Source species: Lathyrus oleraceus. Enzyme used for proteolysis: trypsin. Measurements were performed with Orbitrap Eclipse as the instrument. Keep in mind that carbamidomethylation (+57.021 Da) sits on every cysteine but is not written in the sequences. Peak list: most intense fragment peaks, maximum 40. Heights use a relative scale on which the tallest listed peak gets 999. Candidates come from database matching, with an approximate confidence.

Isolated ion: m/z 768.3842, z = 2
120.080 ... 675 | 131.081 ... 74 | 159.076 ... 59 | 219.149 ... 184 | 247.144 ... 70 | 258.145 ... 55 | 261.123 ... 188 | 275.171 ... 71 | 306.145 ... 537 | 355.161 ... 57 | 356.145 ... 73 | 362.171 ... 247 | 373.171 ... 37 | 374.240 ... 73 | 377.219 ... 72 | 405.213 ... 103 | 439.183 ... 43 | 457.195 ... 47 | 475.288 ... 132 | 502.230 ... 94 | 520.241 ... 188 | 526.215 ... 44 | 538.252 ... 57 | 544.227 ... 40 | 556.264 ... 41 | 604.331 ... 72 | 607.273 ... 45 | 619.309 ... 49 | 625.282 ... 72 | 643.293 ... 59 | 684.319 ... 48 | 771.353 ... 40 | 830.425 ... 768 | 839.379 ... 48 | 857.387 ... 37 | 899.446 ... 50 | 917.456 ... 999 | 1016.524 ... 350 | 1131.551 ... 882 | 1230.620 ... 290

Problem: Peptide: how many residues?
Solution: Number of residues: 14.

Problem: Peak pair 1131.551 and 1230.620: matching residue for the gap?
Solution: The difference is 99.069, which corresponds to valine (V), residue mass 99.068.

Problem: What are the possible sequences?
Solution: SAFVDVSPEETVQK (99%)

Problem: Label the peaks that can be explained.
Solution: 917.46 (y8), 1131.55 (y10), 830.43 (y7), 120.08 (immonium F), 306.15 (b3), 1016.52 (y9), 1230.62 (y11), 362.17 (internal FVD), 520.24 (b5), 219.15 (internal FV-CO), 475.29 (y4), 405.21 (b4), 502.23 (b5-H2O), 131.08 (a2), 356.15 (internal PEE), 374.24 (y3), 604.33 (y5), 377.22 (a4), 275.17 (y2), 247.14 (internal FV), 159.08 (b2), 258.15 (y2-NH3), 899.45 (y8-H2O), 619.31 (b6), 684.32 (internal PEETVQ), 457.20 (internal PEET), 556.26 (internal PEETV)

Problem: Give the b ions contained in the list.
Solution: b2, b3, b4, b5 and b6.

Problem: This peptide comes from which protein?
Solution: Protein TIC 40, chloroplastic (TIC40, Q8GT66, Pisum sativum), residues 224 to 237; it is shared, with other genes numbering 1.

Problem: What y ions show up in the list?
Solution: y2, y3, y4, y5, y7, y8, y9, y10 and y11.